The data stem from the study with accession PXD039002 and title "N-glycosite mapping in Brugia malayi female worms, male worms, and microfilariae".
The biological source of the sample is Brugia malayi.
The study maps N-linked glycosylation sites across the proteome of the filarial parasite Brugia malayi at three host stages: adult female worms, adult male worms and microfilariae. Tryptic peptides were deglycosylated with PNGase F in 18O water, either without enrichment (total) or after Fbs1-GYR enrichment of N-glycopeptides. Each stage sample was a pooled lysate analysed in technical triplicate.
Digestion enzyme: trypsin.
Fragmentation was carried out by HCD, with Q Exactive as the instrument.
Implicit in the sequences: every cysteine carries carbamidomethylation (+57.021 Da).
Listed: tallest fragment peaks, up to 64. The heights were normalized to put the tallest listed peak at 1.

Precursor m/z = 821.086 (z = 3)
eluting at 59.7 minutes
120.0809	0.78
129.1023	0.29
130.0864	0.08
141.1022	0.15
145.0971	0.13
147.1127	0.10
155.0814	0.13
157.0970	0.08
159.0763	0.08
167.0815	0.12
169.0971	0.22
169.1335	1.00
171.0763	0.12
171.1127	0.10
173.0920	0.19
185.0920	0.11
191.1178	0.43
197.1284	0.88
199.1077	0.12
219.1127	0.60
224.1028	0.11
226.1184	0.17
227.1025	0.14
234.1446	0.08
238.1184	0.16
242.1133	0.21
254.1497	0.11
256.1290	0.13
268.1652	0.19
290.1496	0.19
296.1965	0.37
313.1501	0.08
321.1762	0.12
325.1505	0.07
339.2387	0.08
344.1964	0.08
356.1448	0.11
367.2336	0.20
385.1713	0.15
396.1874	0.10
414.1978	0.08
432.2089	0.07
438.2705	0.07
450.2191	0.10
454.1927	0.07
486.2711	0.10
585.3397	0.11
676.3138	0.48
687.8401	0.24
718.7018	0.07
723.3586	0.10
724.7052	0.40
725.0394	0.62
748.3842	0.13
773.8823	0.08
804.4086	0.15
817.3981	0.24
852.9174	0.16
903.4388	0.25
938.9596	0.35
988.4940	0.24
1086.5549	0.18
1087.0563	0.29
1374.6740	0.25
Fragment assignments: 147.1127 -> y1 +K, 234.1446 -> y2 +S, 321.1762 -> y3 +S, 450.2191 -> y4 +E, 676.3138 -> y6 +PE, 804.4086 -> y7 +K, 1374.6740 -> y13, 687.8401 -> y13^2, 723.3586 -> y14^2 +A, 773.8823 -> y15^2 +T, 817.3981 -> y16^2 +S, 852.9174 -> y17^2 +A, 903.4388 -> y18^2 +T, 938.9596 -> y19^2 +A, 988.4940 -> y20^2 +V, 1086.5549 -> y22^2 +PV, 724.7052 -> y22^3, 748.3842 -> y23^3 +A, 219.1127 -> b2 +FA, 290.1496 -> b3 +A, 486.2711 -> b5 +PV, 585.3397 -> b6 +V, 129.1023 -> y1-18, 130.0864 -> y1-17, 432.2089 -> y4-18, 191.1178 -> a2, 141.1022 -> internal-AP-28, 145.0971 -> internal-AT-28, 155.0814 -> internal-AT-18, 157.0970 -> internal-PS-28, 159.0763 -> internal-AS, 167.0815 -> internal-PS-18, 169.0971 -> internal-AP, 169.1335 -> internal-PV-28, 171.1127 -> internal-VA, 173.0920 -> internal-AT, 185.0920 -> internal-PS, 197.1284 -> internal-PV, 199.1077 -> internal-PE-28, 227.1025 -> internal-PE, 238.1184 -> internal-APS-18, 256.1290 -> internal-APS, 268.1652 -> internal-APV, 296.1965 -> internal-PVV, 356.1448 -> internal-PEE, 367.2336 -> internal-APVV, 385.1713 -> internal-PSAE, 120.0809 -> immonium F, 725.0394 -> y22^3 13C, 1087.0563 -> y22^2 13C
Top hit: FAAPVVATASTAPSAESVKPEESSK
Estimated confidence: 99%
Mods: none
Calculated mass: 2460.2384 Da
Explained intensity: 89%
Cleavages seen: 16 of 24
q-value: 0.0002
Precursor neutral mass: 2460.236 Da
Order taken from the database: F1-A2, P4-V5, P13-V18, P20-E21